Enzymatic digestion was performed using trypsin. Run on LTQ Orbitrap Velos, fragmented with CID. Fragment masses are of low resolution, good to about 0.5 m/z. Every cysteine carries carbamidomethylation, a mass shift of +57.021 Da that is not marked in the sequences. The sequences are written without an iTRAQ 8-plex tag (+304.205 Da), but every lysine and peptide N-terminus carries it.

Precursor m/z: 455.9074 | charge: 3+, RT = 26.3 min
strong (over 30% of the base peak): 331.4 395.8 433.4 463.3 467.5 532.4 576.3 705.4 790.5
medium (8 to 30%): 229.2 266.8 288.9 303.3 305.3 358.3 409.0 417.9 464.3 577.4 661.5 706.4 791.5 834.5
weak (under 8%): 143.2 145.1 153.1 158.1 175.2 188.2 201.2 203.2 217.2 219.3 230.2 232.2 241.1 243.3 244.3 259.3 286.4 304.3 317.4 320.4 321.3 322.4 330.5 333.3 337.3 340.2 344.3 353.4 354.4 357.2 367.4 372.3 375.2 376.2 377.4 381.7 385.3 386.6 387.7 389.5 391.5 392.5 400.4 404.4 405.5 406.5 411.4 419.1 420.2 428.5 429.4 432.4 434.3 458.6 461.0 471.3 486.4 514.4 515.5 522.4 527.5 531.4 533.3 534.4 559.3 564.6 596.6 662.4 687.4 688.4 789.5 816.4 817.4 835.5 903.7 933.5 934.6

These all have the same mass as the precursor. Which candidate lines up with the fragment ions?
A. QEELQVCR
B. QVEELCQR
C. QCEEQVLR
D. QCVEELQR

QVEELCQR, listed as B.

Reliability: very strong
Assigned peaks:
- y1, 175.2
- y2, 303.3
- y3, 463.3
- y4, 576.3
- y4(2+), 288.9
- y5, 705.4
- y6, 834.5
- y6(2+), 417.9
- y7, 933.5
- y7(2+), 467.5
- b1, 433.4
- b2(2+), 266.8
- b3, 661.5
- b3(2+), 331.4
- b4, 790.5
- b4(2+), 395.8
- y6-H2O(2+), 409.0
- b2-H2O, 514.4
- b2 or b6(2+), 532.4
- b1 M+1, 434.3
- y3 M+1, 464.3
- y4 M+1, 577.4
- b3 M+1, 662.4
- y5 M+1, 706.4
- b4 M+1, 791.5
- y6 M+1, 835.5
- y7 M+1, 934.6